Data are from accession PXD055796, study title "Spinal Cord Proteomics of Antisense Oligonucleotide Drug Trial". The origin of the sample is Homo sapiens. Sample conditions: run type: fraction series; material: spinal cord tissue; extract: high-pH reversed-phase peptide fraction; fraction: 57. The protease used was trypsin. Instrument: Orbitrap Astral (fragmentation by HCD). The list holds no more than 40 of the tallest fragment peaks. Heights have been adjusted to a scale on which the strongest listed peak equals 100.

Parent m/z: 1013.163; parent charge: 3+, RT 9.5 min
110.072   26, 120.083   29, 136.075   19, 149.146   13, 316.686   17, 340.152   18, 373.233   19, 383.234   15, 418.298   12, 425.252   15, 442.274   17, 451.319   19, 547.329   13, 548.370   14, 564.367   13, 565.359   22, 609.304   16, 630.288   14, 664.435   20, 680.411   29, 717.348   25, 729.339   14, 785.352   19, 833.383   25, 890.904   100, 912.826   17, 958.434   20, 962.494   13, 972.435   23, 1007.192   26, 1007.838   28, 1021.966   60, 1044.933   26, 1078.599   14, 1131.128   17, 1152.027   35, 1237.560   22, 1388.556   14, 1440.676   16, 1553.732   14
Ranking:
#1 [TMTpro]-LRGDDEEGEC[Carbamidomethyl]SIDYVEMAVNK[TMTpro], 90%
Modifications: a TMTpro tag on the N-terminus, carbamidomethylation on C10 and a TMTpro tag on K21; Formula: C115[13C]14H207N29[15N]4O46S2; Matched intensity: 39%; Backbone bonds with an ion: 9 of 20; Taxon: Homo sapiens; Neutral mass: 3036.467 Da; Residues whose order the peaks leave open: R2-I12, E16-M17
Peaks accounted for: Y immonium at 136.08, b1 at 418.30, y5-NH3^2 at 425.25, y1 at 451.32, y2 at 565.36, y3 at 664.44, b12^2 at 833.38, b13^2 at 890.90, b14^2 at 972.44, b15^2 at 1021.97, b17^2 at 1152.03